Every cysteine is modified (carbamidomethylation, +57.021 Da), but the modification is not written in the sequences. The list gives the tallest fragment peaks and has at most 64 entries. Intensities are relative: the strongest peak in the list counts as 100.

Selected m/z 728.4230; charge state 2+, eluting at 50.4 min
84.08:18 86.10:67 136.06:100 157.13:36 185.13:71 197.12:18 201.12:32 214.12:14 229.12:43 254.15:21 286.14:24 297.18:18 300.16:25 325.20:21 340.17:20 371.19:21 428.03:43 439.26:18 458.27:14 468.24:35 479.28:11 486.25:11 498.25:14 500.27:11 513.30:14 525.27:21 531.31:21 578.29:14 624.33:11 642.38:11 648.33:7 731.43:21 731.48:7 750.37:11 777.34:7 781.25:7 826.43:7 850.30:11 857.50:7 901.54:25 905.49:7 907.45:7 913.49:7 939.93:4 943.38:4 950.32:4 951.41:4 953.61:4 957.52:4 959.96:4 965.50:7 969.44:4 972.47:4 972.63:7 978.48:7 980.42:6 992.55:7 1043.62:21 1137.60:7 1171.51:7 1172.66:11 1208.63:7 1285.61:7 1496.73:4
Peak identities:
mz,ion
531.31,y5
731.43,y7
901.54,y9
1043.62,y11
1172.66,y12
185.13,b2
513.30,y5-H2O
157.13,a2
286.14,int GDI
300.16,int VEA
371.19,int VEAA
84.08,Imm-K-NH3
86.10,Imm-L/I
Likeliest peptide: AIVEAAGLTVGDIVK
Probability correct: 90%
PTMs: none
Calculated monoisotopic mass: 1454.8344 Da
Share of listed intensity explained: 35%
Backbone bonds with an ion: 6 of 14
Measured neutral mass: 1454.831 Da
Order not shown by the fragments: A1-I2, G7-L8, T9-V10, G11-K15

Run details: The proteins had been digested by trypsin.